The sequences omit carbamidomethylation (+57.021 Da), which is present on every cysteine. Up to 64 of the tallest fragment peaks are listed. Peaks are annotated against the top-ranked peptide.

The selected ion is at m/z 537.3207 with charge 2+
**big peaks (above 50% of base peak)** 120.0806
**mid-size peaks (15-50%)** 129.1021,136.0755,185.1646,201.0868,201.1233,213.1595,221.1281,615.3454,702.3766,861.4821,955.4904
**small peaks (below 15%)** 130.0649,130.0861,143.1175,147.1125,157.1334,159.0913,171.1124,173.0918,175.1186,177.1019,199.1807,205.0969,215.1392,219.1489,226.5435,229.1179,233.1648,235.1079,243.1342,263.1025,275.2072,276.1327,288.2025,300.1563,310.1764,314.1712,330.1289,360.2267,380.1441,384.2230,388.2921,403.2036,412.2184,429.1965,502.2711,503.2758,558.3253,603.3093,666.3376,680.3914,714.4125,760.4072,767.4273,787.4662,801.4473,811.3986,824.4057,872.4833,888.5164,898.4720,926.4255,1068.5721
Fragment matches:
147.1125 → y1 +K
558.3253 → y6
615.3454 → y7 +G
861.4821 → y9 +FV
213.1595 → b2 +VL
360.2267 → b3 +F
714.4125 → b7
129.1021 → y1-H2O
130.0861 → y1-NH3
185.1646 → a2
412.2184 → internal PTGVG
120.0806 → imm(F)
Possible identities:
- VLFVGPTGVGK | 0.99
PTMs: none
Calculated monoisotopic mass: 1072.6281 Da
Intensity explained: 41%
Bonds covered: 6 of 10
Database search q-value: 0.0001
Protein match: Flagellar biosynthesis protein FlhF (Ferpe_0176, U3GJI6)
Species: Fervidobacterium pennivorans
Observed mass: 1072.627 Da

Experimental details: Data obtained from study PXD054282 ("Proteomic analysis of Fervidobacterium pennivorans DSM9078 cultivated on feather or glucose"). The biological material was derived from Fervidobacterium pennivorans DSM 9078. Recorded for this sample: strain: DSM 9078; genome: CP003260. The sample was digested using trypsin. The peptides were measured on Orbitrap Exploris 480.